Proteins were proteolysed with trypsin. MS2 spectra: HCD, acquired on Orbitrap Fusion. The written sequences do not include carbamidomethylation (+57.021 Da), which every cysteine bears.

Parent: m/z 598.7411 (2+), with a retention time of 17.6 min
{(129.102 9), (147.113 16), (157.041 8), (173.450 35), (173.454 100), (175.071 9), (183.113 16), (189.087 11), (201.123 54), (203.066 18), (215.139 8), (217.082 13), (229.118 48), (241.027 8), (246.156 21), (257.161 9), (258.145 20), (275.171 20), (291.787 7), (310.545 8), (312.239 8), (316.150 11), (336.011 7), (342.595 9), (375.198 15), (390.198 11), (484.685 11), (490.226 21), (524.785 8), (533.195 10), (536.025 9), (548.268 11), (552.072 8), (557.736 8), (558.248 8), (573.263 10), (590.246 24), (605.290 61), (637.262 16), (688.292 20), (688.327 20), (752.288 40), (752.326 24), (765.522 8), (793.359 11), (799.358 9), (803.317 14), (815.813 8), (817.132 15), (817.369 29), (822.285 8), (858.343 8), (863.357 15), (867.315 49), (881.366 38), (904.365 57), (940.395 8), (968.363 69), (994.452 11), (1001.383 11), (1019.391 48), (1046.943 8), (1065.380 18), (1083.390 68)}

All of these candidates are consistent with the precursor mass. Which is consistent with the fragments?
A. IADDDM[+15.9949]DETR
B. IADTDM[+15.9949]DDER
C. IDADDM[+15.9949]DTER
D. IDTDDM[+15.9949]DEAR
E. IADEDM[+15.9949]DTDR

Option D. Matching the b and y ions to the spectrum gives 1 for A, 1 for B, 4 for C, 11 for D and 1 for E.

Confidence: 99%
Marked peaks: [(201.12, "a2"), (229.12, "b2"), (246.16, "y2"), (375.20, "y3"), (484.69, "y8(2+)"), (490.23, "y4"), (533.20, "y9-18(2+)"), (573.26, "y5-64"), (637.26, "y5"), (688.29, "y6-64"), (752.29, "y6"), (803.32, "y7-64"), (822.29, "b7"), (867.32, "y7"), (904.37, "y8-64"), (968.36, "y8"), (1019.39, "y9-64"), (1065.38, "y9-18"), (1083.39, "y9")]